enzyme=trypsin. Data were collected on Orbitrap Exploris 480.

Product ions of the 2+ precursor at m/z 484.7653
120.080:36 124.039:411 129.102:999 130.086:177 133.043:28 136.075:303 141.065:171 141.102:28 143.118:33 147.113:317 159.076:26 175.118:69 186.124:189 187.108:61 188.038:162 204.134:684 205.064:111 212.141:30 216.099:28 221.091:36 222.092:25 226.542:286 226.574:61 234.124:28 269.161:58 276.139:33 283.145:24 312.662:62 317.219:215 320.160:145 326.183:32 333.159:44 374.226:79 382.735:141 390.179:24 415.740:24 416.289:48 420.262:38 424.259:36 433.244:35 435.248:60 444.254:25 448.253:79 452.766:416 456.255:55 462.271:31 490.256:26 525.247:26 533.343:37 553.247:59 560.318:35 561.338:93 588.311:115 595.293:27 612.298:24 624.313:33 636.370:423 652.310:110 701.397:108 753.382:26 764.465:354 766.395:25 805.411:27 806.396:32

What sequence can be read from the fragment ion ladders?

From precursor m/z 484.7653 and charge 2+, the neutral mass comes to 967.516 Da.

y series (read from the C-terminus; start 19.018, water plus a proton):
y1 147.113: +128.095 = K
y2 204.134: +57.021 = G
y3 317.219: +113.085 = L/I
y4 416.289: +99.070 = V
y6 636.370: +220.081 = a gap that fits G + Y (order open)
y7 764.465: +128.095 = K
Step from the final y ion to the whole peptide (MH+): 204.06 = a gap that fits G + M(+15.99) (order open)

b series from the N-terminal end, starting value H+ (1.007):
b2 205.064: +204.057 = a gap that fits G + M(+15.99) (order open)
b3 333.159: +128.095 = K
b4 390.179: +57.020 = G
b5 553.247: +163.068 = Y
b6 652.310: +99.063 = V
MH+ - H2O - last b ion: 298.20 = a gap (residues unknown)

That gives [gap 204.057]KGYVLGK; these steps do not settle the rest. Mass does not tell L from I, so L stands for either.

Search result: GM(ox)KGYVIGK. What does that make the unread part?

GM(ox) weighs 204.057, for the gap of 204.057.
The peptide's calculated mass is 967.516 Da.

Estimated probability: 99%
Ions assigned:
y1-H2O+: 129.102
y1-NH3+: 130.086
immonium Y: 136.075
b2-CH4SO+: 141.065
y1+: 147.113
y2-H2O+: 186.124
y2-NH3+: 187.108
y2+: 204.134
b2+: 205.064
int. GY: 221.091
b3-CH4SO+: 269.161
int. M(ox)K: 276.139
y3+: 317.219
int. GYV: 320.160
b4-CH4SO+: 326.183
b3+: 333.159
y7-NH3++: 374.226
y7++: 382.735
b4+: 390.179
y4+: 416.289
int. GYVI: 433.244
int. KGYV: 448.253
prec-CH4SO++: 452.766
y8++: 456.255
a5+: 525.247
b5+: 553.247
b6-CH4SO+: 588.311
a6+: 624.313
y6+: 636.370
b6+: 652.310
b7-CH4SO+: 701.397
y7+: 764.465